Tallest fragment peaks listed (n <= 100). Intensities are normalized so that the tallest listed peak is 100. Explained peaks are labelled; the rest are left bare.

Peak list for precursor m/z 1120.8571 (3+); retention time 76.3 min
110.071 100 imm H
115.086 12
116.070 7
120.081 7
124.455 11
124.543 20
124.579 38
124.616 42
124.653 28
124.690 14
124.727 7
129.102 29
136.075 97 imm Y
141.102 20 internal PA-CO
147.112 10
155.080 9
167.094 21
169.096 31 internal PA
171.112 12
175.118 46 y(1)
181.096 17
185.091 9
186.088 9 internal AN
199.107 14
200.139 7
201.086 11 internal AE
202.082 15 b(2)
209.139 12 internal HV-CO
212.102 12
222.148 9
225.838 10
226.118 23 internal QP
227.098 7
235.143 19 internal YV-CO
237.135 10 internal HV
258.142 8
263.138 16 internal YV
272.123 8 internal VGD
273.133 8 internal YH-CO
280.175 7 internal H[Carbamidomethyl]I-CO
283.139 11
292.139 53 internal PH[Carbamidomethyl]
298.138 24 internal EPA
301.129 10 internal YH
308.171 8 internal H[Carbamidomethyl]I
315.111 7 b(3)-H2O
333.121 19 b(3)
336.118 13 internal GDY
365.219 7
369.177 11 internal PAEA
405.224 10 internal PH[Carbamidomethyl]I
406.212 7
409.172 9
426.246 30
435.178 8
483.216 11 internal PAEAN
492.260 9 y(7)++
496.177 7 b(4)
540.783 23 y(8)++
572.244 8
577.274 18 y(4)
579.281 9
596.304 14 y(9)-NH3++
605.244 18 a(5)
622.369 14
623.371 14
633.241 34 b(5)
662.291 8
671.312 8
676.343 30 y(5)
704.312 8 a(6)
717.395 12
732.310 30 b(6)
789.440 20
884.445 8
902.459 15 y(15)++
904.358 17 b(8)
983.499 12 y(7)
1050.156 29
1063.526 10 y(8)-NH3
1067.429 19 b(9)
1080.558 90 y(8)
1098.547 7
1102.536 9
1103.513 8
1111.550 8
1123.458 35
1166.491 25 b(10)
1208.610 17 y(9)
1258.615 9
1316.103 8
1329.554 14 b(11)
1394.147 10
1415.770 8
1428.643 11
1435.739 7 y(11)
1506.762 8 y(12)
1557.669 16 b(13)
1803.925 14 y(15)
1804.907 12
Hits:
1. NSMYHVGDYVYVEPAEANLQPH[Carbamidomethyl]IVC[Carbamidomethyl]IER [0.75]
Neutral mass: 3359.549 Da

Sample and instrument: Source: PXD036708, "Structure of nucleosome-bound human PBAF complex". Biological source: Homo sapiens. Sample conditions: strain: Expi293F; material: purified recombinant PBAF complex bound to acetylated nucleosome; treatment: DSS cross-linking with ADP-BeF3. The sample was digested using trypsin. For these measurements the instrument was Q Exactive and fragmentation was done by HCD.